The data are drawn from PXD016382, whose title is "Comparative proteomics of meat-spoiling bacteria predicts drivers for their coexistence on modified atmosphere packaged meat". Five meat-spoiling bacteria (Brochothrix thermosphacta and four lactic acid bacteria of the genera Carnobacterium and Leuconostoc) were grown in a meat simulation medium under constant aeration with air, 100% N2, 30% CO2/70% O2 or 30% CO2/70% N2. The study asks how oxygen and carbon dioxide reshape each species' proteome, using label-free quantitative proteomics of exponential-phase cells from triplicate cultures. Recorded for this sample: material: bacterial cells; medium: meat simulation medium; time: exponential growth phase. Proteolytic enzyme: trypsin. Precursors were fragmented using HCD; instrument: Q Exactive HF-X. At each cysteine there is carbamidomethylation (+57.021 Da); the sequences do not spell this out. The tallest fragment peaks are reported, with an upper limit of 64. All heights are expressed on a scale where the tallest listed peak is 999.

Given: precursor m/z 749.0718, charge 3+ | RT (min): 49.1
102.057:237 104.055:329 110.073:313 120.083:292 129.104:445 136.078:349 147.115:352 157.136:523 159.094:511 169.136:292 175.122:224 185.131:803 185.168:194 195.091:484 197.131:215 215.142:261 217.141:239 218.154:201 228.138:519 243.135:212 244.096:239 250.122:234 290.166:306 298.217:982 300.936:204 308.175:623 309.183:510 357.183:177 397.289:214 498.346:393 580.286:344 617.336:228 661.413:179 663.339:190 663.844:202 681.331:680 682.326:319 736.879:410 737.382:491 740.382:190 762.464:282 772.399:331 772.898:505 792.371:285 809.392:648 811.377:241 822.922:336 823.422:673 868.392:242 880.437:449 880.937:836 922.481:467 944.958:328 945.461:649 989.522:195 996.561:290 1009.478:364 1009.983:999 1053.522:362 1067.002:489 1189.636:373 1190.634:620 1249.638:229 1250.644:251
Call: AILVGAQAANSPVMIQTSM[Oxidation]GAAK - 0.90
Modified residues: oxidation on M19
Formula: C95H165N27O31S2
Error: +14.7 ppm
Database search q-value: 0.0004
Organism: Carnobacterium divergens
Observed mass: 2244.194 Da
Residues whose order the peaks leave open: A1-I2, G5-S11, P12-V13, S18-A21
Peak annotations: 104.055 -> imm M | 129.104 -> y1-H2O | 147.115 -> y1 | 157.136 -> a2 | 185.131 -> b2 | 218.154 -> y2 | 228.138 -> int. VGA | 298.217 -> b3 | 397.289 -> b4 | 580.286 -> y6 | 617.336 -> y7-CH4SO | 681.331 -> y7 | 792.371 -> y8-NH3 | 809.392 -> y8 | 922.481 -> y9 | 989.522 -> y10-CH4SO | 996.561 -> b11 | 1053.522 -> y10 | 1249.638 -> y12 | 1250.644 -> y12 M+1